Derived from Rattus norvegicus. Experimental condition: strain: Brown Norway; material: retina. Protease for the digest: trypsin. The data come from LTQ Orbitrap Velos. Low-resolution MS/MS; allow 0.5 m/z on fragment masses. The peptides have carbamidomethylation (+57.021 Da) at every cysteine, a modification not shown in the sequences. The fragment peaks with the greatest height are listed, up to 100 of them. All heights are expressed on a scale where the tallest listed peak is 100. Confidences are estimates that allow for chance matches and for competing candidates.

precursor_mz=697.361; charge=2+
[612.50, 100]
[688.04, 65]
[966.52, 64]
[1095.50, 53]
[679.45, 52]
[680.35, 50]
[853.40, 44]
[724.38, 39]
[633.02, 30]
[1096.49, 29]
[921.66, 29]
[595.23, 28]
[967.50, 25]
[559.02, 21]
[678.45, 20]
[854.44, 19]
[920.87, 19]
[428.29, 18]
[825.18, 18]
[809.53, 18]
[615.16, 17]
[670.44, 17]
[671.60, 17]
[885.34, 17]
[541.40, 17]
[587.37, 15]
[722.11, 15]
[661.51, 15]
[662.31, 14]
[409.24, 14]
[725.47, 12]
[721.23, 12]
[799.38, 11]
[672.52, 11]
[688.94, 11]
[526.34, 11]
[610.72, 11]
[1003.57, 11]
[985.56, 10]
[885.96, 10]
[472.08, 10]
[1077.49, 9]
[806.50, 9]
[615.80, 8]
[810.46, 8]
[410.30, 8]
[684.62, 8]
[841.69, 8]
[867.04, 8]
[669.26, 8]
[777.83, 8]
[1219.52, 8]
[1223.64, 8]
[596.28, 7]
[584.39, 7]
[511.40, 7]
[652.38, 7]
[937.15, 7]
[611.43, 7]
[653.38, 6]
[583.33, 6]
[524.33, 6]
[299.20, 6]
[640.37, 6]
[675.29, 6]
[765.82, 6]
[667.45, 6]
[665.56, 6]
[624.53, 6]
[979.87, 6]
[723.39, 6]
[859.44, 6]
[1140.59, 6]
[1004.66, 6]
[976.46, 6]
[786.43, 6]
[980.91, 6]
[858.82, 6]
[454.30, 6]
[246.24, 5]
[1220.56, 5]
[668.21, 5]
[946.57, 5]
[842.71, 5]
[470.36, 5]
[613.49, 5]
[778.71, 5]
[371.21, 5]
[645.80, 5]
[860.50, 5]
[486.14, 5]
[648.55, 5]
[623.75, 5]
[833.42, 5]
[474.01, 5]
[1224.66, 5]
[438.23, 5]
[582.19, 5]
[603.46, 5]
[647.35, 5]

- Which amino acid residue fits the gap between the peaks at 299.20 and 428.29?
  The separation is 129.09, consistent with glutamate (E) at residue mass 129.04.

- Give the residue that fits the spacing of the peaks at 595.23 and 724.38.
  The peaks are 129.15 apart, matching glutamate (E) with residue mass 129.04.

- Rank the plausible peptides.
  AVKELEEWYAR (prob. 0.99)

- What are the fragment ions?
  [(246.24, "y2"), (299.20, "b3"), (409.24, "y3"), (428.29, "b4"), (524.33, "b5-NH3"), (541.40, "b5"), (595.23, "y4"), (596.28, "y4 M+1"), (612.50, "y9++"), (652.38, "b6-H2O"), (670.44, "b6"), (688.04, "precursor-H2O++"), (724.38, "y5"), (725.47, "y5 M+1"), (799.38, "b7"), (853.40, "y6"), (854.44, "y6 M+1"), (966.52, "y7"), (985.56, "b8"), (1077.49, "y8-H2O"), (1095.50, "y8"), (1096.49, "y8 M+1"), (1223.64, "y9"), (1224.66, "y9 M+1")]

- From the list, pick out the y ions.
  y2, y3, y4, y5, y6, y7, y8 and y9.

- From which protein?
  Clathrin light chain A (Clta, P08081), residues 139 to 149.

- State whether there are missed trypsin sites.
  1 missed, following K3.